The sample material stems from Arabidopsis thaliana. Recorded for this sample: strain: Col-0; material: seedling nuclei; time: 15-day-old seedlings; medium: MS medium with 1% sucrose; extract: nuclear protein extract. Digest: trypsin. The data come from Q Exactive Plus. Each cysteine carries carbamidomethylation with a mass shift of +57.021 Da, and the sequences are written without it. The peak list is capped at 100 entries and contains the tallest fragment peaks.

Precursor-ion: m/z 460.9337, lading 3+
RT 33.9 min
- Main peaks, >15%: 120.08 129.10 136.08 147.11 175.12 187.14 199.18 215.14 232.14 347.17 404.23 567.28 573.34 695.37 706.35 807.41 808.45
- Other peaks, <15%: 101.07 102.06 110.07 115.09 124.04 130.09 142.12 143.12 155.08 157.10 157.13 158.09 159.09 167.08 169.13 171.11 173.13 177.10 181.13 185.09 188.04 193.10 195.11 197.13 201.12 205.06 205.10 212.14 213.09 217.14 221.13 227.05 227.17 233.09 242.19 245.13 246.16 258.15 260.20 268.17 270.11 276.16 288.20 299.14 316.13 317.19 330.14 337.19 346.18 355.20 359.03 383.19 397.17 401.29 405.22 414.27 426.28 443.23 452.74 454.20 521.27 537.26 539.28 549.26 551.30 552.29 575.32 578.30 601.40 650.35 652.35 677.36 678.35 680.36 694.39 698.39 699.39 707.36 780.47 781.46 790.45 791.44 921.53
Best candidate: KLPSPDGILIN[Deamidated]GR
Reliability: very high
Next best: none found
Modified residues: deamidation on N11
Molecular formula: C61H105N17O19
Theoretical neutral mass: 1379.7773 Da
Precursor error: +1.5 ppm
Backbone bonds with an ion: 8 of 12
Marked peaks: 158.09: y1-NH3; 175.12: y1; 232.14: y2; 242.19: b2; 270.11: internal-PDG; 330.14: y3-NH3; 347.17: y3; 383.19: internal-PDGI; 397.17: internal-PSPD; 426.28: b4; 443.23: y4-NH3; 567.28: internal-PSPDGI; 573.34: y5; 575.32: b11^2+; 677.36: b7-H2O; 678.35: b7-NH3; 695.37: b7; 790.45: b8-H2O; 791.44: b8-NH3; 808.45: b8; 921.53: b9